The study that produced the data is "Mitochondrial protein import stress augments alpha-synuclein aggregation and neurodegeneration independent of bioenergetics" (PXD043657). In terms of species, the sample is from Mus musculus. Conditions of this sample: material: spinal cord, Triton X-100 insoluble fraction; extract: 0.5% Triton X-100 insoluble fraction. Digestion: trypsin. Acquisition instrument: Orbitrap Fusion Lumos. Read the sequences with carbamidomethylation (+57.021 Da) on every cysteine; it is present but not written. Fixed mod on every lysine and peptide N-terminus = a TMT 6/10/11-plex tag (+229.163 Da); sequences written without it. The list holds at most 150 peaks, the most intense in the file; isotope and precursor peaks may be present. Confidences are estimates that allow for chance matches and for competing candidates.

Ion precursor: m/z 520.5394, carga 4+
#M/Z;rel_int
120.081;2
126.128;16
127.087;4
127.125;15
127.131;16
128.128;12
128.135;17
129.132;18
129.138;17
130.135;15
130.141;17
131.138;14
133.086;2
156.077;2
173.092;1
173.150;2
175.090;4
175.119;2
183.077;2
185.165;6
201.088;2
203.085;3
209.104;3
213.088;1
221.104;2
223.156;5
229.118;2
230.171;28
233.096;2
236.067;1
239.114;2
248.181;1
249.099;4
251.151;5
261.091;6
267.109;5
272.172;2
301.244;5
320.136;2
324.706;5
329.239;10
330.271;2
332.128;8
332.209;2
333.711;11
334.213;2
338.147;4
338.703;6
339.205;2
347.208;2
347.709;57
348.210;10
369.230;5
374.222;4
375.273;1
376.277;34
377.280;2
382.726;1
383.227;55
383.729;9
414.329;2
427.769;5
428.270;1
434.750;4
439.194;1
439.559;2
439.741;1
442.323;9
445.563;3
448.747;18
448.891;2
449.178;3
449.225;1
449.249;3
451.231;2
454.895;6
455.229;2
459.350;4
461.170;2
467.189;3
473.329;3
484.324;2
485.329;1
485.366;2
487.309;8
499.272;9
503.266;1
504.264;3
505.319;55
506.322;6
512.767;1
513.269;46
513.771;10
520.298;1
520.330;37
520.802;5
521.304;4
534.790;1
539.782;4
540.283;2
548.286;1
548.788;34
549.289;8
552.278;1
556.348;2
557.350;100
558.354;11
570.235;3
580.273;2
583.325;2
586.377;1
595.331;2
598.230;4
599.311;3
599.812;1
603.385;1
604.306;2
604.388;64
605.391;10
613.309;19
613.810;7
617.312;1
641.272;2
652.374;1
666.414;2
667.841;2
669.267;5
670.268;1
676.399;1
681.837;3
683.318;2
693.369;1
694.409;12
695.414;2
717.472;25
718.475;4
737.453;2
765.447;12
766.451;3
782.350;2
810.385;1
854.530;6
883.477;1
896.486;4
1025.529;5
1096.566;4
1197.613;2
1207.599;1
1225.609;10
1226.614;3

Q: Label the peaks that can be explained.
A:
376.277 y1
505.319 y2
604.388 y3
717.472 y4
854.530 y5
427.769 y5++
693.369 y10++
329.239 b1
442.323 b2
557.350 b3
694.409 b4
347.709 b4++
765.447 b5
383.227 b5++
896.486 b6
448.747 b6++
1025.529 b7
513.269 b7++
1096.566 b8
548.788 b8++
1225.609 b9
613.309 b9++
681.837 b10++
454.895 b10+++
487.309 y2-H2O
586.377 y3-H2O
583.325 y8-H2O++
676.399 b4-H2O
338.703 b4-H2O++
374.222 b5-H2O++
439.741 b6-H2O++
504.264 b7-H2O++
539.782 b8-H2O++
1207.599 b9-H2O
604.306 b9-H2O++
301.244 a1
414.329 a2
666.414 a4
737.453 a5
1197.613 a9
173.092 EA-CO internal
175.090 AM-CO internal
183.077 EA-H2O internal
201.088 EA internal
203.085 AM internal
209.104 HA internal
223.156 HL-CO internal
229.118 LD internal
233.096 ME-CO internal
239.114 EH-CO internal
249.099 EH-H2O internal
251.151 HL internal
261.091 ME internal
267.109 EH internal
320.136 AEH-H2O internal
332.128 AME internal
338.147 AEH internal
451.231 AEHL internal
461.170 MEAE internal
467.189 EAEH internal
230.171 whole tag
126.128 tag reporter
127.125 tag reporter
127.131 tag reporter
128.128 tag reporter
128.135 tag reporter
129.132 tag reporter
129.138 tag reporter
130.135 tag reporter
130.141 tag reporter
131.138 tag reporter
339.205 b4-H2O++ iso1
348.210 b4++ iso1
377.280 y1 iso1
383.729 b5++ iso1
428.270 y5++ iso1
455.229 b10+++ iso1
506.322 y2 iso1
513.771 b7++ iso1
540.283 b8-H2O++ iso1
549.289 b8++ iso1
558.354 b3 iso1
605.391 y3 iso1
613.810 b9++ iso1
695.414 b4 iso1
718.475 y4 iso1
766.451 b5 iso1
1226.614 b9 iso1

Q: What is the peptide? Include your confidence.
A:
1) VLDHAMEAEHLVEK (confident, 99%)

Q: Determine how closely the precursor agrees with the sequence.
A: Since the calculated m/z is 520.5382, the error works out to +2.3 ppm.